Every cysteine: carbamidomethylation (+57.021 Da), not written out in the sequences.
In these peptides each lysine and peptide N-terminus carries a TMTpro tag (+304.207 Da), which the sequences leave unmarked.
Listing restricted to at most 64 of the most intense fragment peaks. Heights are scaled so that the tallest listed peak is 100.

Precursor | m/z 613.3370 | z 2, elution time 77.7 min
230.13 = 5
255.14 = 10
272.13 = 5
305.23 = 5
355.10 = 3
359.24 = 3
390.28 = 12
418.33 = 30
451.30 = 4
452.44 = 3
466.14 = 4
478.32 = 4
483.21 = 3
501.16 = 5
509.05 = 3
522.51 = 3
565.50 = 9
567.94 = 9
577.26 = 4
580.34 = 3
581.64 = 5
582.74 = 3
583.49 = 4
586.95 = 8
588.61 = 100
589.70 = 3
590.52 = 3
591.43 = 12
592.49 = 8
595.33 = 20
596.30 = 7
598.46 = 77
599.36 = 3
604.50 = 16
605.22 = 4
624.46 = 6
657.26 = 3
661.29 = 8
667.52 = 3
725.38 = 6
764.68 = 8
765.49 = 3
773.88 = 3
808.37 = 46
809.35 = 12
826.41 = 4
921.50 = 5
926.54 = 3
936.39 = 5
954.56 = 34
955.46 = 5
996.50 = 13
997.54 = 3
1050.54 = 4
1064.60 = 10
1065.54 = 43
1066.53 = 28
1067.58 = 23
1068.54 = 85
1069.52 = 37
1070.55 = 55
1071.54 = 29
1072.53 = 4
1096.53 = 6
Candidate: IFCTQPR - very strong
Modifications: only the fixed ones | Elemental formula: C48[13C]7H89N13[15N]2O14S | Monoisotopic mass: 1224.6610 Da | Error: -1.2 ppm | Share of listed intensity explained: 23% | Bonds covered: 5 of 6 | Protein: 3'-5' RNA helicase YTHDC2 (YTHDC2, Q9H6S0) | Organism: Homo sapiens | Precursor neutral mass: 1224.659 Da | Residues the ladder does not order: P6-R7
Fragment ions:
272.13: y2
661.29: y5
808.37: y6
418.33: b1
565.50: b2
725.38: b3
826.41: b4
954.56: b5
255.14: y2-NH3
483.21: y4-H2O
936.39: b5-H2O
390.28: a1
926.54: a5
604.50: parent-H2O++
809.35: y6 M+1
955.46: b5 M+1

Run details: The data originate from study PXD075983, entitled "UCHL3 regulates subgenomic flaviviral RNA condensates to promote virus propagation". Taxonomy: Homo sapiens. Biotin-labelled proteins captured on streptavidin magnetic beads, eluted by boiling, digested, TMT labelled, peptides fractionated; LC-MS/MS on Q Exactive Orbitrap. Sample conditions: strain: HEK293; material: streptavidin pulldown of cell lysate; extract: biotinylated proteins (BASU proximity labelling, streptavidin enrichment); mixed conditions: ZIKV sfRNA-BoxB or control RNA motif, Zika virus or mock infection. Protease for the digest: trypsin. MS/MS on Q Exactive HF, fragmentation by CID. Fragments were measured at unit resolution, so match them within 0.5 m/z.